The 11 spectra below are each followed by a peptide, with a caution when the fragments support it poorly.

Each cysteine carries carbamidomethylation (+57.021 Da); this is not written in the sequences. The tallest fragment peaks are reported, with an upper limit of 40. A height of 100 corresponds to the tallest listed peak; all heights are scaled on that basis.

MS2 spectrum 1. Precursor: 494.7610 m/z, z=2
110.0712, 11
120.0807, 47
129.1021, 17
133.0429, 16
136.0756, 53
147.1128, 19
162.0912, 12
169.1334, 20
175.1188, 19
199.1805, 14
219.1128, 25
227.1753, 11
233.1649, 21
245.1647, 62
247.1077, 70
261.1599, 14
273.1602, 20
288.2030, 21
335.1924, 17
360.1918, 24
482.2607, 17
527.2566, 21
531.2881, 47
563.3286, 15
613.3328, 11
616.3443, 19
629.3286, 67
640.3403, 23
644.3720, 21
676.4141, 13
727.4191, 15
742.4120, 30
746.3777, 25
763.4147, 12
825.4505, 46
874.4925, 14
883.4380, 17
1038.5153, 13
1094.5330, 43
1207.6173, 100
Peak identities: 147.1128 y1 +K, 335.1924 y3 +ST, 482.2607 y4 +F, 629.3286 y5 +F, 742.4120 y6 +I, 247.1077 b2 +[+26.0157]-YG, 360.1918 b3 +I, 129.1021 y1-H2O, 162.0912 a1, 219.1128 a2, 120.0807 immonium F, 136.0756 immonium Y
Proposed peptide: [+26.0157]-YGIFFSTK - outside chance, 25%
Neutral mass: 987.507 Da

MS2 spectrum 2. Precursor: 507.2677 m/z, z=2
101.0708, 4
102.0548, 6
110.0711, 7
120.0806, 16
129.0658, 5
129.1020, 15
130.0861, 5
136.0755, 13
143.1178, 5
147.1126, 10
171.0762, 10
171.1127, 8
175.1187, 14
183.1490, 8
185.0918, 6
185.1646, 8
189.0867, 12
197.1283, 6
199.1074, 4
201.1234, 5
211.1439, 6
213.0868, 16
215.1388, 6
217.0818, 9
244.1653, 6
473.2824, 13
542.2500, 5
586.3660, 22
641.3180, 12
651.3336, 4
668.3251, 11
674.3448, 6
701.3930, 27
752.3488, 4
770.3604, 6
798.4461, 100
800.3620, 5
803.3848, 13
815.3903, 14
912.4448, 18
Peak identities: 175.1187 y1 +R, 674.3448 y5, 803.3848 y6 +E, 211.1439 b2 +[+26.0157]-LA, 183.1490 a2, 101.0708 immonium Q, 102.0548 immonium E
Proposed peptide: [+26.0157]-LAELQEER - outside chance, 35% / VVSSYFSPK - outside chance, 30%
More than one sequence is compatible with the scan.
Neutral mass: 1012.521 Da

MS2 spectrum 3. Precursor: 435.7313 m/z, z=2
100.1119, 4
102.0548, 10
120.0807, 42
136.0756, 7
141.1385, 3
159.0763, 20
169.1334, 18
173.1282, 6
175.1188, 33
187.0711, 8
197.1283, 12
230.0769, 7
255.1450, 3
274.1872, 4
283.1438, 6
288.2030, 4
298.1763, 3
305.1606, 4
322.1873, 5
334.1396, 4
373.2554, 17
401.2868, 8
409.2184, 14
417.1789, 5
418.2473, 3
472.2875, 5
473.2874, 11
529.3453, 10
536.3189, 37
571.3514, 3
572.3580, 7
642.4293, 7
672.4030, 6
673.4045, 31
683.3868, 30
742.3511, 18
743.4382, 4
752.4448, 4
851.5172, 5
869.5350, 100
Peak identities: 175.1188 y1 +R, 274.1872 y2 +V, 373.2554 y3 +V, 536.3189 y4 +Y, 683.3868 y5 +F, 187.0711 b2 +DA, 334.1396 b3 +F, 159.0763 a2, 120.0807 immonium F, 136.0756 immonium Y
Proposed peptide: DAFYVVR as its M+1 isotope - secure, 98%
Elemental formula: C41H60N10O11
Calculated mass: 868.4443 Da
Bonds covered: 5 of 6
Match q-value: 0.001
Neutral mass: 869.448 Da (M+1 peak)

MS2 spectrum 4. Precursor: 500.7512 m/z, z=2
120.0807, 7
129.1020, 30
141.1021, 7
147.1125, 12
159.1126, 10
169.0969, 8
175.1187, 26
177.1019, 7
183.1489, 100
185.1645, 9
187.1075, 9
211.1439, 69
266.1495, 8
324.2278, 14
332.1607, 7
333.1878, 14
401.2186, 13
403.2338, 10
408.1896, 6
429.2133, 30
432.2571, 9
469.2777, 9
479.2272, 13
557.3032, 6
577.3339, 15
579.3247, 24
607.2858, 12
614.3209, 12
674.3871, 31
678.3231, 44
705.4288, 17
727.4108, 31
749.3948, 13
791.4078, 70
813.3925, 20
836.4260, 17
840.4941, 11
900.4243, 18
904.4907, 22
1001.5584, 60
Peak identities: 175.1187 y1 +R, 333.1878 y3 +GT, 432.2571 y4 +V, 579.3247 y5 +F, 813.3925 y7 +SM[+15.9949], 900.4243 y8 +S, 187.1075 b2 +VS, 749.3948 y7-CH4SO, 836.4260 y8-CH4SO, 169.0969 b2-H2O, 159.1126 a2, 120.0807 immonium F
Proposed peptide: VSSM[+15.9949]FVGTR as its M+1 isotope - secure, 99%
Elemental formula: C42H70N12O14S
Calculated mass: 998.4855 Da
Bonds covered: 6 of 8
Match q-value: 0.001
Neutral mass: 999.488 Da (M+1 peak)

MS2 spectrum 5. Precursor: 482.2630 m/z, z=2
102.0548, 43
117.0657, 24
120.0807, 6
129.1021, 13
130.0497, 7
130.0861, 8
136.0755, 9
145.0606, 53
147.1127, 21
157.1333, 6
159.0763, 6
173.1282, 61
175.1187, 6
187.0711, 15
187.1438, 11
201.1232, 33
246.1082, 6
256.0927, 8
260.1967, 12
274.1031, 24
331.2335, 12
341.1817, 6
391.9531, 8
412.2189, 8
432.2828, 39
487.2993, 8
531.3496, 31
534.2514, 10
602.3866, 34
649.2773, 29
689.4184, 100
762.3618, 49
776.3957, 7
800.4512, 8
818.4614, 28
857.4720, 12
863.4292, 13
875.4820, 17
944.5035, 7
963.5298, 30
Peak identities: 147.1127 y1 +K, 602.3866 y5, 689.4184 y6 +S, 818.4614 y7 +E, 875.4820 y8 +G, 145.0606 b2 +SG, 274.1031 b3 +E, 129.1021 y1-H2O, 130.0861 y1-NH3, 800.4512 y7-H2O, 857.4720 y8-H2O, 256.0927 b3-H2O, 117.0657 a2, 246.1082 a3, 159.0763 int GE-CO, 187.0711 int GE, 102.0548 immonium E
Proposed peptide: SGESVEKVK as its M+1 isotope - secure, 99%
Elemental formula: C40H71N11O16
Calculated mass: 961.5080 Da
Bonds covered: 5 of 8
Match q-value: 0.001
Neutral mass: 962.511 Da (M+1 peak)

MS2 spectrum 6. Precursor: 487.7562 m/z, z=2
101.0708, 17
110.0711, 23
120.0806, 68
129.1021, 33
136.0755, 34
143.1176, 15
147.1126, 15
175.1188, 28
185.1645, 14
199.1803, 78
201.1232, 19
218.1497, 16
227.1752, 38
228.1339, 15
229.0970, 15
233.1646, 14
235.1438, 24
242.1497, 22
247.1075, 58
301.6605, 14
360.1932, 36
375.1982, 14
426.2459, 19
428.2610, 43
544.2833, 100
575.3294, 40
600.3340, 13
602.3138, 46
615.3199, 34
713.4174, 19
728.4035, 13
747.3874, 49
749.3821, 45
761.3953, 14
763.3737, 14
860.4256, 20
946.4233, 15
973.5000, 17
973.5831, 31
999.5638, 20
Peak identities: 175.1188 y1 +R, 544.2833 y5, 728.4035 y7 +LA, 247.1075 b2 +[+42.0106]-FG, 360.1932 b3 +L, 229.0970 b2-H2O, 242.1497 int GLA, 120.0806 immonium F
Proposed peptide: [+42.0106]-FGLAPSANR - favoured, 80%
Neutral mass: 973.498 Da

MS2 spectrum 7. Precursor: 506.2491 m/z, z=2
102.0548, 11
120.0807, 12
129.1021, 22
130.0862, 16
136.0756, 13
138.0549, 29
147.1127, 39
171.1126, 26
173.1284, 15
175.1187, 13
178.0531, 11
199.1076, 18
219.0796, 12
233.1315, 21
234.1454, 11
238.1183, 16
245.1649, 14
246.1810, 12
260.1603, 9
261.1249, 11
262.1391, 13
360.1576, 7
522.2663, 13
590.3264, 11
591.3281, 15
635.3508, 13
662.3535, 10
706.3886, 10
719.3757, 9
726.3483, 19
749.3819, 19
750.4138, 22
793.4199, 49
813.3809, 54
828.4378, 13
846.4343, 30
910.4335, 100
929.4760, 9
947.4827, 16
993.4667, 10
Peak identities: 147.1127 y1 +K, 246.1810 y2 +V, 726.3483 y6, 813.3809 y7 +S, 910.4335 y8 +P, 199.1076 b2 +TP, 129.1021 y1-H2O, 130.0862 y1-NH3, 662.3535 y6-CH4SO, 749.3819 y7-CH4SO, 846.4343 y8-CH4SO, 171.1126 a2, 102.0548 immonium E, 120.0807 immonium F
Proposed peptide: TPSGEM[+15.9949]FVK - probable, 85% / AM[+15.9949]SALSPYR - outside chance, 5%
More than one sequence is compatible with the scan.
Elemental formula: C44H70N10O15S
Calculated mass: 1010.4743 Da
Precursor mass error: +9.2 ppm
Bonds covered: 5 of 8
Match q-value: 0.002
Neutral mass: 1010.484 Da

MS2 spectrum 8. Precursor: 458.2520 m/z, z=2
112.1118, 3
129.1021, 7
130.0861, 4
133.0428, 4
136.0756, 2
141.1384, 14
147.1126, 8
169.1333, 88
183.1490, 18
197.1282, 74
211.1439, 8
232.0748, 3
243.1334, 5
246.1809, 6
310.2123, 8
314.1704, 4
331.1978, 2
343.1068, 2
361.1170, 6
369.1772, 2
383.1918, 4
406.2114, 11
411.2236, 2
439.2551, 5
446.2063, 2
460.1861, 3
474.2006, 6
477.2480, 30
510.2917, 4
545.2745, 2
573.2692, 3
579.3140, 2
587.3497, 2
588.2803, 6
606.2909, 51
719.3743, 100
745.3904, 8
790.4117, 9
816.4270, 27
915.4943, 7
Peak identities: 147.1126 y1 +K, 246.1809 y2 +V, 406.2114 y3 +C, 477.2480 y4 +A, 606.2909 y5 +E, 719.3743 y6 +L, 790.4117 y7 +A, 197.1282 b2 +[+26.0157]-VA, 310.2123 b3 +L, 439.2551 b4 +E, 510.2917 b5 +A, 129.1021 y1-H2O, 130.0861 y1-NH3, 588.2803 y5-H2O, 169.1333 a2, 915.4943 prec, 232.0748 int AC, 243.1334 int LE, 314.1704 int ALE, 343.1068 int EAC-H2O, 361.1170 int EAC, 460.1861 int EACV, 474.2006 int LEAC, 133.0428 immonium C(cam)
Proposed peptide: [+26.0157]-VALEACVK - probable, 85%
Calculated mass: 914.4895 Da
Precursor mass error: -0.1 ppm
Bonds covered: 7 of 7
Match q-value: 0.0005
Neutral mass: 914.489 Da

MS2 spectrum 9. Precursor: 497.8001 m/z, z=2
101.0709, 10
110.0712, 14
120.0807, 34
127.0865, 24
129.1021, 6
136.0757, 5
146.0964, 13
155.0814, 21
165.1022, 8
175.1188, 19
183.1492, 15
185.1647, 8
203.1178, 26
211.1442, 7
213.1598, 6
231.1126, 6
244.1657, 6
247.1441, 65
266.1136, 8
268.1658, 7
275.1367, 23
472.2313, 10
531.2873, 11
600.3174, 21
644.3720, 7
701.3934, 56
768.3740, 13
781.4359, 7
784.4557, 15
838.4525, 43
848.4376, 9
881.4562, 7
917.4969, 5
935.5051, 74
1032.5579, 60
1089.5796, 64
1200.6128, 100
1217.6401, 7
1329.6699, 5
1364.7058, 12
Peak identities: 244.1657 y2 +PK, 784.4557 y8, 211.1442 b2 +[+26.0157]-LA, 268.1658 b3 +G, 129.1021 y1-H2O, 838.4525 y9-NH3, 183.1492 a2
Proposed peptide: [+26.0157]-LAGLATPTPK - outside chance, 30%
Neutral mass: 993.586 Da

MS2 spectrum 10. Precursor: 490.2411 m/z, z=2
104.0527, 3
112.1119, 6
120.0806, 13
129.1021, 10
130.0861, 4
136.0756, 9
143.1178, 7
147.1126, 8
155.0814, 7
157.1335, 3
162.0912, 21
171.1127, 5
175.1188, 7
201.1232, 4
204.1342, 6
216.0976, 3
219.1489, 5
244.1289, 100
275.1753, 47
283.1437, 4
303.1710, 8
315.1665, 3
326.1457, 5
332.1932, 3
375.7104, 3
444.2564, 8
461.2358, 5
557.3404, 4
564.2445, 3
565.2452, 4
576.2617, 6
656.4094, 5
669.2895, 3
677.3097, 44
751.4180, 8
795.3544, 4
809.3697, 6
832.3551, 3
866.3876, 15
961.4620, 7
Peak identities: nothing assigned
Proposed peptide: unidentified
Neutral mass: 978.468 Da

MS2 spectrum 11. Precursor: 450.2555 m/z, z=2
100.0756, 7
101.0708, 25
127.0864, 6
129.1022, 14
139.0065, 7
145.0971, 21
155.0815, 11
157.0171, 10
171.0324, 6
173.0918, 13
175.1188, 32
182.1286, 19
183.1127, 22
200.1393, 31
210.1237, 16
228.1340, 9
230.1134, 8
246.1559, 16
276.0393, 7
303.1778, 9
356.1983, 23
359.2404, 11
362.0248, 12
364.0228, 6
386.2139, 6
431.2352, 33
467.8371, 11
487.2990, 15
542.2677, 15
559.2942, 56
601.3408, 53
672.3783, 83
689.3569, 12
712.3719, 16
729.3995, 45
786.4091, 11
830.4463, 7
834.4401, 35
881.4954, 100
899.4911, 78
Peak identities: 175.1188 y1 +R, 303.1778 y2 +Q, 431.2352 y3 +Q, 559.2942 y4 +Q, 672.3783 y5 +I, 228.1340 b2 +QV, 542.2677 y4-NH3, 210.1237 b2-H2O, 101.0708 a1, 200.1393 a2
Proposed peptide: QVIQQQR - favoured, 70% / [+42.0106]-KGQGALGAR - outside chance, 20%
More than one sequence is compatible with the scan.
Neutral mass: 898.496 Da

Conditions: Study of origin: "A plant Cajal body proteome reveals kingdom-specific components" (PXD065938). Sample origin: Nicotiana benthamiana. The digestion used trypsin. Where isotope peaks gave a fragment's charge, it was converted to its singly charged m/z.